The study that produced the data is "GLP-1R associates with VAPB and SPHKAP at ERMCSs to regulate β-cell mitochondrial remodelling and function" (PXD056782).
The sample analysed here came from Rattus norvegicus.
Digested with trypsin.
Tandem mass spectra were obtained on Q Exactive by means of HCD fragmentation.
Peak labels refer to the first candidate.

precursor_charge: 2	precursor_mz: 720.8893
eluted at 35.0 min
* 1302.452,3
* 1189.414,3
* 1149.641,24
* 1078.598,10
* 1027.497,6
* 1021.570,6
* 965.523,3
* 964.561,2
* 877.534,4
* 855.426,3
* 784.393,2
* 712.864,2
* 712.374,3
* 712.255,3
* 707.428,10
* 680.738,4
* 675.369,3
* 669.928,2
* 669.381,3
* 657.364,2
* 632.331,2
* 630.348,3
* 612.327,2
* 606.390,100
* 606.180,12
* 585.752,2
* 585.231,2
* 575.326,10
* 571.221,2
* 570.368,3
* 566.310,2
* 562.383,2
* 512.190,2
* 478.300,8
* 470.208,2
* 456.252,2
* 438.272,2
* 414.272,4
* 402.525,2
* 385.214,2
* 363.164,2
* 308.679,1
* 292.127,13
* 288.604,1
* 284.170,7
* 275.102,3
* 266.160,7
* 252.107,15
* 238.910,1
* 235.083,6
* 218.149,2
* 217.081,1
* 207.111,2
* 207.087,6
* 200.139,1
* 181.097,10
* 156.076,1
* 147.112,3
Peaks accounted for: 147.112 [y1]; 200.139 [y2-H2O]; 218.149 [y2]; 275.102 [b2-NH3]; 292.127 [b2]; 363.164 [b3]; 414.272 [y4]; 566.310 [y12-H2O^2+]; 570.368 [y5]; 575.326 [y12^2+]; 630.348 [y13-H2O^2+]; 707.428 [y6]; 712.374 [prec-NH3^2+]; 877.534 [y8]; 964.561 [y9]; 1021.570 [y10]; 1027.497 [b10]; 1078.598 [y11]; 1149.641 [y12]
Ranked matches:
1. YQAGGSGIHRPVAK 99%
Mods: none
Elemental formula: C63H101N21O18
Calculated mass: 1439.7633 Da
Explained intensity: 32%
Bonds covered: 10 of 13
Species: Rattus norvegicus
Precursor neutral mass: 1439.764 Da
Residues the ladder does not order: Y1-Q2, G7-I8, P11-V12